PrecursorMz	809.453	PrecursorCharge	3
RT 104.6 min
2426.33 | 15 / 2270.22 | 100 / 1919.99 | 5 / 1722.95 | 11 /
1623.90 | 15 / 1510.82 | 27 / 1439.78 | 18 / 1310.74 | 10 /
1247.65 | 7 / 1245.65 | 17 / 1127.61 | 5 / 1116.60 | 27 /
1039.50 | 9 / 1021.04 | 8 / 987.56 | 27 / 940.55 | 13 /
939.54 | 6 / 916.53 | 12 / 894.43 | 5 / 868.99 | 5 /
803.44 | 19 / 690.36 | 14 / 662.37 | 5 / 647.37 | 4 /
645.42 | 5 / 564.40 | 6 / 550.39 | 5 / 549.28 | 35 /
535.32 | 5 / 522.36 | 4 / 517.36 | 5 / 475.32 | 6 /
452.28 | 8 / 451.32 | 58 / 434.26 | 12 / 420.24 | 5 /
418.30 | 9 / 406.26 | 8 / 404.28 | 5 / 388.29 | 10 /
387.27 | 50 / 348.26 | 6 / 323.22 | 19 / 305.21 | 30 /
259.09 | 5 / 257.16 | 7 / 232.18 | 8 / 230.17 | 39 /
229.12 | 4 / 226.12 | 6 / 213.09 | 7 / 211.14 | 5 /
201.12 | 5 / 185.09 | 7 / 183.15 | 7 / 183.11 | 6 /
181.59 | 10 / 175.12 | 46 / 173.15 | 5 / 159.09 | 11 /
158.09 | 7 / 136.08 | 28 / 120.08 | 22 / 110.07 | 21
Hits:
  [TMTpro]-EDISK[TMTpro]EEALLGMDLVR, 99%
PTMs: a TMTpro tag on the N-terminus and a TMTpro tag on K5
Elemental formula: C93[13C]14H182N22[15N]4O34S
Calculated monoisotopic mass: 2425.3384 Da
Bond coverage: 11 of 15
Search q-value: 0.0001
Explained peaks: y1-17 = 158.09, y1 = 175.12, y2-17 = 257.16, cleaved tag = 305.21, y3 = 387.27, a1 = 406.26, b1 = 434.26, b2 = 549.28, b6-17^2+ = 647.37, b3 = 662.37, y6 = 690.36, y7 = 803.44, b10^2+ = 868.99, y8 = 916.53, y14^2+ = 939.54, y9 = 987.56, y10 = 1116.60, y11 = 1245.65, b6 = 1310.74, b7 = 1439.78, b8 = 1510.82, b9 = 1623.90, parent = 2426.33

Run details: The sample analysed here came from Mus musculus. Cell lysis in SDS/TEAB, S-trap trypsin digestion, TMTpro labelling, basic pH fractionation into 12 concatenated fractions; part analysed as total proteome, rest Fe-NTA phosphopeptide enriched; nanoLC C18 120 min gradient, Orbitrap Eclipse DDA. Sample details: material: chondrocytes; extract: total protein (unenriched); fraction: 10. Enzyme: trypsin.